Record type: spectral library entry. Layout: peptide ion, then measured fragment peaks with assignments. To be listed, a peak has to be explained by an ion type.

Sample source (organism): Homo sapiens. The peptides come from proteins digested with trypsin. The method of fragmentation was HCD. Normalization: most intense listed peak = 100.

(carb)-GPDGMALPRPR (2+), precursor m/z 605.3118
[175.119 14] "y(1)",[213.087 5] "int. PD",[270.109 12] "int. PDG",[272.172 12] "y(2)",[370.136 14] "b(4)",[449.258 100] "y(8)²⁺"
[501.177 7] "b(5)",[508.300 20] "y(4)-NH3",[525.326 19] "y(4)",[555.298 18] "y(10)²⁺",[572.215 5] "b(6)",[596.798 86] "prec-NH3²⁺"
[621.385 7] "y(5)-NH3",[638.410 6] "y(5)",[692.421 15] "y(6)-NH3",[709.447 13] "y(6)",[880.483 6] "y(8)-NH3",[897.511 6] "y(8)"
[995.511 5] "y(9)-NH3"
How sure: near certain, 99%

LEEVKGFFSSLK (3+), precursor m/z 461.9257
[120.082 69] "Imm-F",[129.103 100] "y(1)-H2O",[130.087 23] "y(1)-NH3",[147.114 32] "y(1)",[183.114 6] "int. SL-H2O",[201.125 17] "int. SL"
[215.141 81] "a(2)",[228.172 7] "int. VK",[231.098 12] "int. EE-CO",[243.136 33] "b(2)",[259.094 34] "int. EE",[260.199 11] "y(2)"
[347.232 15] "y(3)",[434.262 28] "y(4)",[457.264 44] "y(8)²⁺",[506.802 18] "y(9)²⁺",[562.314 69] "y(10)-H2O²⁺",[571.322 13] "y(10)²⁺"
[571.823 14] "y(10)²⁺+i",[581.335 20] "y(5)",[626.835 49] "y(11)-H2O²⁺",[635.841 57] "y(11)²⁺",[728.402 15] "y(6)",[767.413 15] "y(7)-H2O"
[785.424 98] "y(7)",[913.526 40] "y(8)",[1012.594 7] "y(9)"
How sure: near certain, 99%

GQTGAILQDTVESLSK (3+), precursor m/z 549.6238
[129.066 21] "int. GA",[159.076 18] "int. TG",[169.061 45] "b(2)-NH3",[173.128 16] "int. TV-CO",[186.087 64] "b(2)",[201.123 11] "int. TV"
[230.113 57] "int. QT",[234.145 41] "y(2)",[242.150 27] "int. LQ",[244.092 12] "int. QD",[287.135 16] "b(3)",[343.197 28] "int. TGAI"
[347.229 12] "y(3)",[397.182 15] "b(5)-H2O",[415.192 14] "b(5)",[434.261 47] "y(4)",[494.750 12] "y(9)-H2O²⁺",[510.267 43] "b(6)-H2O"
[528.278 25] "b(6)",[545.292 20] "y(5)-H2O",[563.303 100] "y(5)",[623.351 18] "b(7)-H2O",[662.371 76] "y(6)",[763.419 44] "y(7)"
[860.438 24] "y(8)-H2O",[878.448 59] "y(8)",[988.494 19] "y(9)-H2O",[989.484 31] "y(9)-NH3",[1006.504 36] "y(9)",[1101.583 11] "y(10)-H2O"
[1102.571 12] "y(10)-NH3",[1119.588 21] "y(10)"
How sure: near certain, 99%